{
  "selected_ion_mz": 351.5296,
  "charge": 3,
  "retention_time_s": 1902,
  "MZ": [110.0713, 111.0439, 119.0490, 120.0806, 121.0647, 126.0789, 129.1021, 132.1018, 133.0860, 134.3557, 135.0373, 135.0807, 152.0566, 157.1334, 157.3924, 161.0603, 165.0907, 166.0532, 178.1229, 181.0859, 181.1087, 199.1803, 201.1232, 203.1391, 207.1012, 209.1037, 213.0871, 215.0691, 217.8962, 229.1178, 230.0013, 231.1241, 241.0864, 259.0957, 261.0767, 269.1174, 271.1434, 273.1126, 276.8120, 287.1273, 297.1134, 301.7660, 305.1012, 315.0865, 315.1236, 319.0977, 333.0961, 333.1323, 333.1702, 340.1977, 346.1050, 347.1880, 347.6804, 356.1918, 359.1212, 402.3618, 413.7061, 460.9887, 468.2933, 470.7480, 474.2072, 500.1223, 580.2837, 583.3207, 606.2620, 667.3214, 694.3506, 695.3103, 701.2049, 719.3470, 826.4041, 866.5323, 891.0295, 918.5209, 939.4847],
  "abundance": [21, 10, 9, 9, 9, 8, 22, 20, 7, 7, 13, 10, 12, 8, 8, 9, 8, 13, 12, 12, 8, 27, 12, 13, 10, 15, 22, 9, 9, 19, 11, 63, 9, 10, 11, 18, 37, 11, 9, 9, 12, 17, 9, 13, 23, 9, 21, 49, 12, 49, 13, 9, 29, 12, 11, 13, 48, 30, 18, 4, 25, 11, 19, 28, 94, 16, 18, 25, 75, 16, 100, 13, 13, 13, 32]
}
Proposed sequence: IIDQDKHAL (prob. 0.99)
PTMs: none | Chemical formula: C46H77N13O15 | Precursor error: +0.7 ppm | Share of listed intensity explained: 30% | Backbone bonds with an ion: 8 of 8 | Protein's organism: Homo sapiens | Observed mass: 1051.567 Da
Labelled peaks:
  110.0713 H immonium
  132.1018 y1
  199.1803 a2
  203.1391 y2
  340.1977 y3
  347.1880 y6-H2O++
  347.6804 y6-NH3++
  356.1918 y6++
  359.1212 internal-DQD
  413.7061 y7++
  468.2933 y4
  583.3207 y5
  694.3506 y6-NH3
  826.4041 y7
  939.4847 y8

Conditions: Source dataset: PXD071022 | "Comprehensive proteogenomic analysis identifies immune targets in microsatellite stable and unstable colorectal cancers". Material from Homo sapiens was analysed. Conditions of this sample: material: primary tumor tissue (rectum); clinical group: rectum adenocarcinoma; extract: HLA class I peptides (W6/32 immunoprecipitation). Digestion protocol: none (no protease). Measured on Orbitrap Ascend.